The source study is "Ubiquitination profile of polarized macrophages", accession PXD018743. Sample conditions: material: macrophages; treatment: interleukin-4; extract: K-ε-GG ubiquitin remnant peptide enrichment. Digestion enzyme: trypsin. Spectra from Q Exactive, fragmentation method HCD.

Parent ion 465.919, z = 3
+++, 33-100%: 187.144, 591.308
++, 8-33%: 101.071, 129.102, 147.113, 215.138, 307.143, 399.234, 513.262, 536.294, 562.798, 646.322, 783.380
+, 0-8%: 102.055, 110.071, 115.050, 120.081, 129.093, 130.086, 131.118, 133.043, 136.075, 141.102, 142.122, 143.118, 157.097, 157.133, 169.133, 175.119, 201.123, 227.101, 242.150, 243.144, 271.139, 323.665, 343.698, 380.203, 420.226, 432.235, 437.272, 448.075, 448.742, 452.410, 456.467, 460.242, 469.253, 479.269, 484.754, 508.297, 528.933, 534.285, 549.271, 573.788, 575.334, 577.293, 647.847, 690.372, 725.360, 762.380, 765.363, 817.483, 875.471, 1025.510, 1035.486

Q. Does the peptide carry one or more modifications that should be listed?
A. Yes, list a diglycine remnant of ubiquitin on K5 and carbamidomethylation on C10.

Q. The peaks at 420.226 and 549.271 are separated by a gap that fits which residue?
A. Gap 129.045: glutamate (E), residue mass 129.043.

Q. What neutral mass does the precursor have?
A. Using (m/z − 1.00728) × 3, the mass is 1394.735 Da.

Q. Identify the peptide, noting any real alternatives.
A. TIGVK[GG]HPELC[Carbamidomethyl]K - very high, 99%

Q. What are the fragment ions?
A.
ion	m/z
imm(E)	102.06
imm(H)	110.07
y1-H2O	129.10
y1-NH3	130.09
imm(C(cam))	133.04
y1	147.11
internal GV	157.10
a2	187.14
b2	215.14
internal PE	227.10
y2	307.14
y5^2	323.67
internal K[GG]H	380.20
internal GVK[GG]	399.23
y3	420.23
y10^3	432.24
precursor-NH3^3	460.24
internal VK[GG]H	479.27
y7^2	513.26
b9-H2O^2	536.29
y4	549.27
y8^2	562.80
y9^2	591.31
y5	646.32
y10^2	647.85
y6-H2O	765.36
y6	783.38
y7	1025.51